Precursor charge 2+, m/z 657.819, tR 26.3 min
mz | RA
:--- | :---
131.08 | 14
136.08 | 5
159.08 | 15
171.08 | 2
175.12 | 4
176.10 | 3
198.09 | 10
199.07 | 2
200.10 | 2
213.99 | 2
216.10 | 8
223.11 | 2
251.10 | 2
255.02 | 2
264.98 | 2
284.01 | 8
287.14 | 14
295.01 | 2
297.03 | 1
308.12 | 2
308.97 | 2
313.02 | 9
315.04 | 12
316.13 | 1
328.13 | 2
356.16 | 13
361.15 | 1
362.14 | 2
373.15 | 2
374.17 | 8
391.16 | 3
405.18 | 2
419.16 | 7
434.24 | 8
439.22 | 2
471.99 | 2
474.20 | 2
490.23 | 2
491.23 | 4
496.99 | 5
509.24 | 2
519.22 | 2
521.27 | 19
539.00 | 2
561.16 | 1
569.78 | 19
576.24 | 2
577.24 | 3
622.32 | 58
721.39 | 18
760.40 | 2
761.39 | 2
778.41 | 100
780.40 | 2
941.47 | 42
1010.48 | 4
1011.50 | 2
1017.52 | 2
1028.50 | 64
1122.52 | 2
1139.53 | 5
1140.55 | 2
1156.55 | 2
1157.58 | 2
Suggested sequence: SAQSYGVTSSTAR, 99%
Formula: C53H87N17O22
Monoisotopic mass: 1313.6212 Da
Cleavages seen: 9 of 12
Peak assignments: a(2) (131.08), imm Y (136.08), b(2) (159.08), y(1) (175.12), internal QS-H2O (198.09), internal AQ (200.10), internal QS (216.10), internal SY-CO (223.11), internal SY (251.10), b(3) (287.14), internal SYG (308.12), b(4)-H2O (356.16), b(4) (374.17), y(4) (434.24), b(5)-H2O (519.22), y(5) (521.27), y(11)-H2O 2+ (569.78), b(6)-H2O (576.24), y(6) (622.32), y(7) (721.39), y(8)-H2O (760.40), y(8)-NH3 (761.39), y(8) (778.41), y(9) (941.47), y(10) (1028.50), y(11)-NH3 (1139.53)

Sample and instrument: Sample: Homo sapiens. Frag. method: HCD.